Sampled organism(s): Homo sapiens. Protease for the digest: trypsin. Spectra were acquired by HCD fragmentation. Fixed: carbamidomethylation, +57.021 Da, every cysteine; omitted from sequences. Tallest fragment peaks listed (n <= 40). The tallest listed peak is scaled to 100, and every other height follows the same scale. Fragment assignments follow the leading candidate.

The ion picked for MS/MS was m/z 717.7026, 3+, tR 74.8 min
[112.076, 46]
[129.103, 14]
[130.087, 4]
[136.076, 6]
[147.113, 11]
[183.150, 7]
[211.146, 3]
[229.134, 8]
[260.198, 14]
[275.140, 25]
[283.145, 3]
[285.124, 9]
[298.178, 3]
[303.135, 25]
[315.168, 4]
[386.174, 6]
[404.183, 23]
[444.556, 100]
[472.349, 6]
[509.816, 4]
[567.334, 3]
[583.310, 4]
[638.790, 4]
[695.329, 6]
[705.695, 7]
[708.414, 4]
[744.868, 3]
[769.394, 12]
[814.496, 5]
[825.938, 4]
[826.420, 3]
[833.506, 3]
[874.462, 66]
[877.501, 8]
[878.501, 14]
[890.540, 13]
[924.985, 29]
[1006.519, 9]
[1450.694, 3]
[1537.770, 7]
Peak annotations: 874.462 is y(16)²⁺ | 112.076 is a(1) | 924.985 is y(17)²⁺ | 303.135 is b(2) | 275.140 is a(2) | 404.183 is b(3) | 129.103 is y(1)-H2O | 260.198 is y(2) | 890.540 is y(8) | 769.394 is y(14)²⁺ | 147.113 is y(1) | 285.124 is b(2)-H2O | 1006.519 is y(18)²⁺ | 1537.770 is y(14) | 183.150 is int PI-CO | 136.076 is imm(Y) | 386.174 is b(3)-H2O | 472.349 is y(4) | 825.938 is y(15)²⁺ | 509.816 is y(9)²⁺ | 583.310 is y(16)³⁺ | 130.087 is y(1)-NH3 | 211.146 is int PI | 298.178 is int PIS | 567.334 is y(10)²⁺
Likeliest peptide: [Acetyl]-PYTPISSDDDKGFVDLVIK
Posterior probability: 0.99
PTMs: acetylation on the N-terminus
Share of listed intensity explained: 67%
Source protein: NADH-cytochrome b5 reductase 3 (CYB5R3, P00387)
Location: 93-111
Species: Homo sapiens
Precursor neutral mass: 2150.086 Da
Order not shown by the fragments: S6-D9, G12-D15, L16-V17